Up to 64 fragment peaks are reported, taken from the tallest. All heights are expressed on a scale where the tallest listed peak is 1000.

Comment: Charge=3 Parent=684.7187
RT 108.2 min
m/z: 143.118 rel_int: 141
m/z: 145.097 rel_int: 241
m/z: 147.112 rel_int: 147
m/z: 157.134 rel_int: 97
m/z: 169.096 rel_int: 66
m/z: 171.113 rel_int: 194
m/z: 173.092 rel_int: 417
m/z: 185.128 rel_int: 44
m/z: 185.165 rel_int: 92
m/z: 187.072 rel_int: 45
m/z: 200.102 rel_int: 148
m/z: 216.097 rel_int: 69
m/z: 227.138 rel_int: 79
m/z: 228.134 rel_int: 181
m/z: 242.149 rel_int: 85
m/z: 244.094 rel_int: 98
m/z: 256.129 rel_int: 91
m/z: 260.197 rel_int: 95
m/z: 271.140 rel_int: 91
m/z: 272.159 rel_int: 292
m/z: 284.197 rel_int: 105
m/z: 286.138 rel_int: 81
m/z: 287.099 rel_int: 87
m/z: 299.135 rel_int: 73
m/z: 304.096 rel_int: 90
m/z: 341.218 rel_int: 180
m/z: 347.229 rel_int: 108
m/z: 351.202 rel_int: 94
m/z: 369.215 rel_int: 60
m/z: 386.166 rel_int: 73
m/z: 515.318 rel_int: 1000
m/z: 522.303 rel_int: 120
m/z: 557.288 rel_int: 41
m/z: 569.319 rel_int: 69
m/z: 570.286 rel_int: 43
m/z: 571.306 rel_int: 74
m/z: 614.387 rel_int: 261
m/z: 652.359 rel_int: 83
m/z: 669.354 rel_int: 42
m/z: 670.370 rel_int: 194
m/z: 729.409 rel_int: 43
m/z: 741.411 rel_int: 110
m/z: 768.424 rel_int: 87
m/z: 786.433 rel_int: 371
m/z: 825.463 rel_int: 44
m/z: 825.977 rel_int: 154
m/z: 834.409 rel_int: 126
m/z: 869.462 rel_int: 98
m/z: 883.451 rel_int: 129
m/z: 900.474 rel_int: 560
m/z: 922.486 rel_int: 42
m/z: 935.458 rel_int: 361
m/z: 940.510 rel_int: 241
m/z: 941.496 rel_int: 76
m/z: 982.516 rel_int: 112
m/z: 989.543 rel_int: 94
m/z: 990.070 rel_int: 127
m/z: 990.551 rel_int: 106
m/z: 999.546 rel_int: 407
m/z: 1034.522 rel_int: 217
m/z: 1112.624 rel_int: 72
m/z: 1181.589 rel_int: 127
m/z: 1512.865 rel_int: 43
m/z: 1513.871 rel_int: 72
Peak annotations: 147.112 is y_1+ +K; 260.197 is y_2+ +I; 347.229 is y_3+ +S; 515.318 is y_5+ +PA; 614.387 is y_6+ +V; 729.409 is y_7+ +D; 786.433 is y_8+ +G; 900.474 is y_9+ +N; 999.546 is y_10+ +V; 1112.624 is y_11+ +I; 173.092 is b_2+ +TA; 272.159 is b_3+ +V; 557.288 is b_6+ +VEG; 670.370 is b_7+ +L; 741.411 is b_8+ +A; 869.462 is b_9+ +Q; 940.510 is b_10+ +A; 768.424 is y_8-H2O+; 883.451 is y_9-NH3+; 982.516 is y_10-NH3+; 652.359 is b_7-H2O+; 922.486 is b_10-H2O+; 145.097 is a_2+; 143.118 is AV-CO internal; 157.134 is LA-CO internal; 169.096 is PA internal; 171.113 is AV internal; 185.128 is LA internal; 187.072 is EG internal; 200.102 is AQ internal; 242.149 is GLA internal; 256.129 is PAS internal; 271.140 is AQA internal; 284.197 is AIV internal; 286.138 is VEG internal; 287.099 is NGD internal; 386.166 is VNGD internal
Best candidate: TAVVEGLAQAIVNGDVPASIK
Estimated probability: 99%
Chemical formula: C90H154N24O30
Monoisotopic mass: 2051.1263 Da
Precursor error: +3.9 ppm
Explained intensity: 69%
Protein: ATP-dependent Clp protease ATP-binding subunit (IGS65_003420, A0AAX1K4C1)

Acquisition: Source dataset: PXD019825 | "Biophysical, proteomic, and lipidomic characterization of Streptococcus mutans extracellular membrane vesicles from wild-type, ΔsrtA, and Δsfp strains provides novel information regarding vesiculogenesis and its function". The sample comes from Streptococcus mutans serotype C. Sample conditions: material: cytoplasmic membrane; medium: Terleckyj defined medium; genotype: sfp deletion. Digest: trypsin. What were the spectra measured on? Q Exactive HF.